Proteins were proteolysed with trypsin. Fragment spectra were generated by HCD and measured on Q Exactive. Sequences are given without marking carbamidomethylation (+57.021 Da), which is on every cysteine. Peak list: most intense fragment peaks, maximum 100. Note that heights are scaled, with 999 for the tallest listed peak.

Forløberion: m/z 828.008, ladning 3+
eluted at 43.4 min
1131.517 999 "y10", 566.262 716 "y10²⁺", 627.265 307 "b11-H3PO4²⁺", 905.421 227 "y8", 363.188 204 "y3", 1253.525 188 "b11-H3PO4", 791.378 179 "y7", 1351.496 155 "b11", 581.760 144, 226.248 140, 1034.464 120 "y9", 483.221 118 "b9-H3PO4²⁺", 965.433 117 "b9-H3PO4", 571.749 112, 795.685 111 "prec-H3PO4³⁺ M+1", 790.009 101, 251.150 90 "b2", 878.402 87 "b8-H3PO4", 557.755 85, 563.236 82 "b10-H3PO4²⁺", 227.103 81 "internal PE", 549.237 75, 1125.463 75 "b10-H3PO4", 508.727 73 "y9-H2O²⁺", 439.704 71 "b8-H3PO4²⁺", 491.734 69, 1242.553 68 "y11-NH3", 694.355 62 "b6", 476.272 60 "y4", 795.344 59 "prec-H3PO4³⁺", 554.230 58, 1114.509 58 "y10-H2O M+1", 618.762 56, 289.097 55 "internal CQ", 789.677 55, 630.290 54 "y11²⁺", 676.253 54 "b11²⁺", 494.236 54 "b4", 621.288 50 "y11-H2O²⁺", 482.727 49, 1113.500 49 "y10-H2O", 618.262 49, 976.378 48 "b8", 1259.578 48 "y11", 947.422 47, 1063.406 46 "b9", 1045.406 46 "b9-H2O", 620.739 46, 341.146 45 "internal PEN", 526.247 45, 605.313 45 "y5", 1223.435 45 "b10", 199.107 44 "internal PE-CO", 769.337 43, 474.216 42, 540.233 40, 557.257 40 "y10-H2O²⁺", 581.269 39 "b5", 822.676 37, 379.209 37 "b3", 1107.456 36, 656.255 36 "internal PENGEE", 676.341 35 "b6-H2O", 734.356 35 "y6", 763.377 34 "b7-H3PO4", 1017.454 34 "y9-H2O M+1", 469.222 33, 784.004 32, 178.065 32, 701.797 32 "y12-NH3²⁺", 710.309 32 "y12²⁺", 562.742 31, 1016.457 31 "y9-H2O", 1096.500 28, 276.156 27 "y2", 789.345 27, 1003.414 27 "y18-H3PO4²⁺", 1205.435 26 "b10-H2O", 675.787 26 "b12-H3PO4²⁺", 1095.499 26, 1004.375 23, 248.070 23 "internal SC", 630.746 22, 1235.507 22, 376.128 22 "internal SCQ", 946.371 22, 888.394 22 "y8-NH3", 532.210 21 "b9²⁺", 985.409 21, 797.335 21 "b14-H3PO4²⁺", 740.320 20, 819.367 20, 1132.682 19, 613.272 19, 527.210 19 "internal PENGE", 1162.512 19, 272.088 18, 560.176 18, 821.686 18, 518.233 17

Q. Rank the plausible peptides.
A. IHQDSLS(ph)DSCQPENGEEISEK
Estimated confidence: 98%

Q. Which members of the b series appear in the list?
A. b2, b3, b4, b5, b6, b8, b9, b10 and b11.

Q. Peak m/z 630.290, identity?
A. The signal at m/z 630.290 is annotated y11²⁺: the last 11 residues (QPENGEEISEK), charge 2+.

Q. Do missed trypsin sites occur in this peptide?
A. Zero missed sites.

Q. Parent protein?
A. Condensin-1 complex subunit CAP-D2 (CAP-D2, A0A1I9LM04), residues 503 to 523; the same sequence is also encoded elsewhere (other genes: 5).